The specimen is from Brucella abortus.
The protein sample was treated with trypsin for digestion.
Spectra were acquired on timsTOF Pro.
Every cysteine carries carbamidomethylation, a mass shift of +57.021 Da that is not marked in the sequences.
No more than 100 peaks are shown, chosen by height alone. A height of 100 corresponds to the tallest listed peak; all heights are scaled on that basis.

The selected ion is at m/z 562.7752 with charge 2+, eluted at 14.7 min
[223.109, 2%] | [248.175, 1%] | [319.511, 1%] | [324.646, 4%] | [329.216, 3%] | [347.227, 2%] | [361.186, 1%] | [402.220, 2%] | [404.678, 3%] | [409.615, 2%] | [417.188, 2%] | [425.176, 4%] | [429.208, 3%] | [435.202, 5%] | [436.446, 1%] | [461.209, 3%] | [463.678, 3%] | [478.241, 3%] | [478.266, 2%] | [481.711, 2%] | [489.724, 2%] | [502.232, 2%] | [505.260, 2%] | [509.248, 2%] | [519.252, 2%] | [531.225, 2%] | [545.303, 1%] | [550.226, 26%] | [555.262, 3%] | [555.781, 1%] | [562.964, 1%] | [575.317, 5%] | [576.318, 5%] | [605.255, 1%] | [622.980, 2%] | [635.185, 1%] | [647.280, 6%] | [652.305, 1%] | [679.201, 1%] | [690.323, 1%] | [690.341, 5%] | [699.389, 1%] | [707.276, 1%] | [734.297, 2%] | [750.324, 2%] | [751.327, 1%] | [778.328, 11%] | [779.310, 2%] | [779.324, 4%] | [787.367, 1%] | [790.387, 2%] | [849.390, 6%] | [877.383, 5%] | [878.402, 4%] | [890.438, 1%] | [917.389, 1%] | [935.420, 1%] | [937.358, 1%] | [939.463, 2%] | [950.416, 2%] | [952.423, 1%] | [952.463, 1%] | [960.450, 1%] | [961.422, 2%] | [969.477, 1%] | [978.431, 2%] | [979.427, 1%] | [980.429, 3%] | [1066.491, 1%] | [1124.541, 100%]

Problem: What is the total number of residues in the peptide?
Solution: Peptide length = 9 residues.

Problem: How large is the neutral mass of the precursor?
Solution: Applying (m/z − 1.00728) × 2 yields 1123.536 Da.

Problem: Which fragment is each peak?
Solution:
mz,ion
347.227,y_3
478.266,y_4
575.317,y_5
690.341,y_6
435.202,b_3
550.226,b_4
647.280,b_5
778.328,b_6
877.383,b_7
978.431,b_8
489.724,b_8^2+
329.216,y_3-H2O
787.367,y_7-H2O
950.416,y_8-H2O
417.188,b_3-H2O
961.422,b_8-NH3
750.324,a_6
849.390,a_7
1124.541,p
751.327,a_6 isotope
779.324,b_6 isotope
979.427,b_8 isotope

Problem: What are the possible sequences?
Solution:
#1 RYDDPMVTK (99%)

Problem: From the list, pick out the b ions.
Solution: b3, b4, b5, b6, b7 and b8.

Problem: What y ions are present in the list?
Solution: y3, y4, y5 and y6.

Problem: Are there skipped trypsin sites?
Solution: It contains 1, located after R1.

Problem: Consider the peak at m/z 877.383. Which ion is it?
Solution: The peak at m/z 877.383 is b_7: the first 7 residues (RYDDPMV), charge 1+.